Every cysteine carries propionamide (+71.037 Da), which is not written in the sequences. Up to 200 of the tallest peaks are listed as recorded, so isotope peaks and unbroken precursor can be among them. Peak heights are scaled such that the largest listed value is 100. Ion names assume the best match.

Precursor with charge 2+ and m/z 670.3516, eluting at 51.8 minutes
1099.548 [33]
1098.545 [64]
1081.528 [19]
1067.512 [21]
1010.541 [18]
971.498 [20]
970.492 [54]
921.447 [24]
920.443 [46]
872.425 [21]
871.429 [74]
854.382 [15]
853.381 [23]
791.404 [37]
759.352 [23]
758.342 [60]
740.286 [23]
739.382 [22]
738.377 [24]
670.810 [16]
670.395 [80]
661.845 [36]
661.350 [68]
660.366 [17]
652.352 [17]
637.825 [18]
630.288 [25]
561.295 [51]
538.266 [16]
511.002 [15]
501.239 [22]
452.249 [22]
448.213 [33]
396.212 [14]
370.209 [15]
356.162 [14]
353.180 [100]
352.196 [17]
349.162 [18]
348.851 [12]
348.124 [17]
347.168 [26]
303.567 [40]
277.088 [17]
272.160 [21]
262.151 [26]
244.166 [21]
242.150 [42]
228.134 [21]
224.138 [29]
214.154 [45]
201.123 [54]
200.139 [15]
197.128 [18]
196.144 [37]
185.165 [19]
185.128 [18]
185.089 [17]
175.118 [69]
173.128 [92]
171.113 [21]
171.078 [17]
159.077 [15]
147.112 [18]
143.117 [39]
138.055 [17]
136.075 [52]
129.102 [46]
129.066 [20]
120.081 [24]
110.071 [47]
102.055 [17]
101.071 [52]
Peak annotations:
y1+: 175.118
y3+: 501.239
y4+: 630.288
y5+: 758.342
y6+: 871.429
y7+: 970.492
y8+: 1098.545
b2+: 242.150
b3+: 370.209
y8-NH3+: 1081.528
b2-H2O+: 224.138
b3-H2O+: 352.196
b3-NH3+: 353.180
b4-NH3+: 452.249
a1+: 101.071
a2+: 214.154
p-H2O++: 661.350
internal-QV-CO: 200.139
internal-QV: 228.134
immonium E: 102.055
immonium Y: 136.075
y5+ iso1: 759.352
y6+ iso1: 872.425
y7+ iso1: 971.498
y8+ iso1: 1099.548
Ranked matches:
1. QIQVLQEYYR | confident
Modified residues: none | Monoisotopic mass: 1338.6932 Da | Share of listed intensity explained: 43% | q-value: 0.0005 | Neutral mass: 1338.689 Da

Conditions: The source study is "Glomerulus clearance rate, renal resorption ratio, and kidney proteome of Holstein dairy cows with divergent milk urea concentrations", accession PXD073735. The sample was prepared from Bos taurus. Recorded for this sample: strain: German Holstein; material: kidney cortex and medulla; medium: total mixed ration, 15% crude protein. Proteins were cut into peptides with trypsin. Instrument used: Q Exactive HF.